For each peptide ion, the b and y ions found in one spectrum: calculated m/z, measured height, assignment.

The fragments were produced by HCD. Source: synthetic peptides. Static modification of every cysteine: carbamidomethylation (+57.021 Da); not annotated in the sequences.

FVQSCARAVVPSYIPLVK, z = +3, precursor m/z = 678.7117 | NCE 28
147.113	7	y1
246.181	5	y2
247.144	26	b2
375.203	9	b3
425.205	3	b7++
456.318	51	y4
458.779	74	y8++
460.724	25	b8++
462.235	3	b4
508.313	6	y9++
510.258	20	b9++
559.792	4	b10++
569.402	4	y5
608.319	1	b11++
706.935	4	y13++
732.465	9	y6
786.950	7	y14++
819.497	16	y7
830.466	43	y15++
849.404	2	b7
894.495	100	y16++
916.550	87	y8
920.441	16	b8
944.030	8	y17++
944.511	8	b17++
1015.619	9	y9
1019.509	23	b9
1118.578	34	b10

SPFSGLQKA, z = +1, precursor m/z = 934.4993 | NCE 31
185.092	37	b2
218.150	52	y2
332.160	62	b3
346.208	36	y3
419.193	24	b4
459.293	19	y4
476.214	69	b5
516.314	39	y5
589.298	100	b6
603.346	82	y6
717.357	66	b7
750.414	21	y7
845.452	39	b8
847.467	30	y8

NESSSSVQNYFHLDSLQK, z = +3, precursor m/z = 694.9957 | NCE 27
147.113	5	y1
244.093	45	b2
275.171	3	y2
331.125	7	b3
475.287	9	y4
494.267	1	y8++
575.798	1	y9++
590.314	5	y5
632.820	6	y10++
696.849	20	y11++
703.398	5	y6
746.383	19	y12++
789.899	28	y13++
833.415	32	y14++
840.457	9	y7
876.931	37	y15++
920.447	100	y16++
984.969	4	y17++
987.526	11	y8
1150.589	7	y9
1264.632	7	y10
1392.691	6	y11

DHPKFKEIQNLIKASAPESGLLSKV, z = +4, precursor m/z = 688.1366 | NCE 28
118.086	11	y1
246.181	15	y2
253.093	100	b2
333.213	16	y3
350.146	2	b3
352.221	3	y7++
441.727	2	b7++
446.297	12	y4
465.269	67	y9++
498.269	6	b8++
500.787	4	y10++
554.982	6	b14+++
559.381	3	y5
562.298	7	b9++
583.993	7	b15+++
607.672	18	b16+++
616.403	10	y6
619.320	5	b10++
643.869	7	y13++
675.862	18	b11++
683.037	10	b18+++
700.411	7	y14++
703.435	22	y7
712.048	7	b19+++
731.055	16	b20+++
732.404	21	b12++
768.750	14	b21+++
796.451	6	b13++
806.444	4	b22+++
813.975	5	y16++
831.970	8	b14++
832.477	16	y8
833.151	67	y23+++
835.455	6	b23+++
875.486	7	b15++
878.004	4	y17++
911.005	19	b16++
929.530	33	y9
995.531	3	b8
1000.567	5	y10
1087.599	9	y11
1096.079	7	b20++
1152.621	7	b21++
1158.636	4	y12

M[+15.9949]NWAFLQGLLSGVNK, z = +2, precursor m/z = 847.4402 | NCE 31
147.113	10	y1
261.156	30	y2
262.086	68	b2
360.224	3	y3
417.246	27	y4
448.165	100	b3
504.278	50	y5
519.202	34	b4
588.343	2	y11++
617.362	37	y6
666.270	10	b5
730.446	9	y7
779.354	9	b6
787.467	66	y8
915.526	46	y9
964.435	4	b8
1028.610	69	y10
1175.678	89	y11
1246.715	77	y12
1432.795	22	y13

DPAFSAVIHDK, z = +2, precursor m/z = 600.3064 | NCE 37
147.113	6	y1
213.087	78	b2
262.140	24	y2
284.124	97	b3
306.179	1	y5++
399.199	100	y3
431.193	7	b4
458.748	1	y8++
469.740	1	b9++
494.267	3	y9++
512.283	32	y4
518.225	3	b5
542.793	3	y10++
589.262	3	b6
611.351	14	y5
682.388	18	y6
688.330	3	b7
769.420	52	y7
916.489	33	y8
938.473	1	b9
987.526	18	y9
1084.579	1	y10

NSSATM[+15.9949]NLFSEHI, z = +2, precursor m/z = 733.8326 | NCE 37
202.082	60	b2
269.161	100	y2
289.114	6	b3
360.151	4	b4
398.203	16	y3
485.235	45	y4
632.304	48	y5
633.295	6	y11++
745.388	19	y6
859.431	21	y7
1006.466	7	y8
1107.514	7	y9
1178.551	3	y10

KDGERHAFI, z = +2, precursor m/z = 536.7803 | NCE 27
132.102	6	y1
244.129	11	b2
279.170	17	y2
397.699	13	b7++
471.233	100	b8++
472.733	8	y8++
794.390	16	b7
829.432	37	y7
944.458	52	y8

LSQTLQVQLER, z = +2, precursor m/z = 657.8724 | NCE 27
175.119	15	y1
201.123	11	b2
304.162	18	y2
329.182	9	b3
386.719	2	y6++
417.246	26	y3
430.230	24	b4
443.261	3	y7++
493.785	2	y8++
543.314	11	b5
545.304	55	y4
557.814	18	y9++
601.330	9	y10++
644.373	63	y5
671.372	6	b6
770.441	5	b7
772.431	100	y6
885.515	56	y7
898.499	2	b8
986.563	67	y8
1011.583	1	b9
1114.621	12	y9
1140.626	1	b10
1201.654	8	y10

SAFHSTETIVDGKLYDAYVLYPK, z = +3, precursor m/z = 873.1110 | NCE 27
147.113	12	y1
244.166	100	y2
407.229	33	y3
443.204	27	b4
687.338	11	b13++
715.390	37	y12++
743.880	33	b14++
772.903	18	y13++
822.438	12	y14++
853.482	25	y7
861.374	30	b8
882.926	25	b16++
968.509	26	y8
974.458	28	b9
999.976	24	b18++
1044.549	27	y18++
1049.510	28	b19++
1073.526	34	b10
1088.065	45	y19++
1106.052	22	b20++
1131.572	65	y9
1156.594	21	y20++
1187.584	27	b21++
1188.553	50	b11
1244.656	34	y10

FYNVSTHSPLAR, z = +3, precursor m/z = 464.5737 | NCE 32
175.119	21	y1
228.650	5	y4++
246.156	6	y2
272.166	2	y5++
311.139	25	b2
340.696	44	y6++
359.240	5	y3
391.219	20	y7++
425.182	10	b3
434.735	68	y8++
456.293	82	y4
484.270	38	y9++
541.291	76	y10++
543.325	100	y5
622.823	41	y11++
680.384	56	y6
781.432	33	y7
868.464	89	y8
967.532	9	y9
1081.575	1	y10

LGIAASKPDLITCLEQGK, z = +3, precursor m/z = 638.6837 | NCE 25
147.113	7	y1
171.113	14	b2
284.197	20	b3
332.193	6	y3
355.234	10	b4
367.679	5	y6++
418.203	17	y7++
426.271	6	b5
461.235	8	y4
474.745	3	y8++
483.785	4	b10++
574.320	11	y5
701.374	5	y12++
734.350	17	y6
744.890	17	y13++
780.409	53	y14++
791.929	4	b15++
815.927	100	y15++
835.398	44	y7
853.478	6	b9
872.469	15	y16++
900.980	40	y17++
948.482	7	y8
966.562	24	b10
1079.646	6	b11
1273.646	10	y11